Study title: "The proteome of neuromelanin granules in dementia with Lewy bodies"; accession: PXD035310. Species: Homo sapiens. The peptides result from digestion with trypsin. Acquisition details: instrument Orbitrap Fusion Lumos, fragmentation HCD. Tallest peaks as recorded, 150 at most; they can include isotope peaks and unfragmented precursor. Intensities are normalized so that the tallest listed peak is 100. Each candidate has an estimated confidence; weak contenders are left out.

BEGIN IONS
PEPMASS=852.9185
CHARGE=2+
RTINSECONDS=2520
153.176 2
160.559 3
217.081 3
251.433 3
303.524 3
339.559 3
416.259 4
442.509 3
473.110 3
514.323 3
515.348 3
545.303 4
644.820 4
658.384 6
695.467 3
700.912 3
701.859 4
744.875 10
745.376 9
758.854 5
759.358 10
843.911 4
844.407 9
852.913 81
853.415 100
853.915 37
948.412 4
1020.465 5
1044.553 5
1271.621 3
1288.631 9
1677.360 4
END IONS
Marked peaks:
| m/z | ion |
|---|---|
| 416.26 | y3 |
| 545.30 | y4 |
| 658.38 | y5 |
| 1044.55 | y8 |
| 1288.63 | y10 |
| 644.82 | y10^2 |
| 744.88 | y12^2 |
| 217.08 | b2 |
| 843.91 | parent-H2O^2 |
| 844.41 | parent-NH3^2 |
| 852.91 | parent^2 |
| 745.38 | y12^2 isotope |
| 853.42 | parent^2 isotope |
| 853.92 | parent^2 2nd isotope |
Top hit: SESLDEEEKLELQR
Estimated confidence: fairly confident, 90%
Competing matches: none in contention
PTMs: none; Error: +0.6 ppm; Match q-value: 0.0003; Protein: cAMP-regulated phosphoprotein 21 (ARPP21, Q9UBL0); Protein's organism: Homo sapiens; Observed mass: 1703.822 Da; Residues whose order the peaks leave open: S1-E2, S3-L4, D5-E6, E7-K9, L12-R14